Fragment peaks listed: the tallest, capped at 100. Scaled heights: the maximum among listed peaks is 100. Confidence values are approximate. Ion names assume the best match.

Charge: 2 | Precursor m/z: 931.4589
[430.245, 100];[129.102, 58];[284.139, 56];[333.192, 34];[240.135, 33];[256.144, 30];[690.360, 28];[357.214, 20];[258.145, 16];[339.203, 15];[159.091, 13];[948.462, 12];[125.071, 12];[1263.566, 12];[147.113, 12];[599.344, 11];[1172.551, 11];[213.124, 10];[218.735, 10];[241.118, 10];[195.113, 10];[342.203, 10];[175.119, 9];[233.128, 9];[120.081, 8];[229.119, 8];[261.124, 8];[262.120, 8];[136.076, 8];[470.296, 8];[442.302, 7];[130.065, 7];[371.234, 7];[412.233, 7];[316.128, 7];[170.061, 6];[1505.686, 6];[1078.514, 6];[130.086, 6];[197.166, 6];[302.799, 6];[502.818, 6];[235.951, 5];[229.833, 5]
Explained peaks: y1 = 147.11 | y2 = 333.19 | y3 = 430.25 | y5 = 690.36 | y8 = 948.46 | y10 = 1263.57 | y12 = 1505.69 | b2 = 258.15 | b3 = 357.21 | b4 = 470.30 | b5 = 599.34 | b10 = 1172.55 | y1-H2O = 129.10 | y1-NH3 = 130.09 | y3-H2O = 412.23 | b2-H2O = 240.14 | b2-NH3 = 241.12 | b3-H2O = 339.20 | a4 = 442.30 | int(EV) = 229.12 | int(PY-CO) = 233.13 | int(PW-CO) = 256.14 | int(PY) = 261.12 | int(PW) = 284.14 | int(EW) = 316.13 | int(EVL) = 342.20 | immonium Y = 136.08 | immonium W = 159.09
Possible identities:
1. KEVLEWEGSNPYPWK (confident)
Modifications: none | Calculated monoisotopic mass: 1860.9046 Da | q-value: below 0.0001 | Protein match: General stress response protein (PMI0360, B4EUU2) | Species: Proteus mirabilis | Stretches of unproven order: K1-E2, W6-E7, G8-N10, P11-Y12

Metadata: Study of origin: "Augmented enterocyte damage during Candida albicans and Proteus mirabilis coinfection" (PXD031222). Species in the dataset: Candida albicans and Proteus mirabilis HI4320. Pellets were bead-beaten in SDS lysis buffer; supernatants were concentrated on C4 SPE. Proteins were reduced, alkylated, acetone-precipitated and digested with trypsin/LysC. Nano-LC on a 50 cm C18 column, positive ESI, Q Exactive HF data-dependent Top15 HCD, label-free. The sample: strain: HI4320; medium: KBM cell culture medium; treatment: none (unconditioned medium); time: 5 h. For digestion, trypsin was used. Spectra were acquired on Q Exactive HF.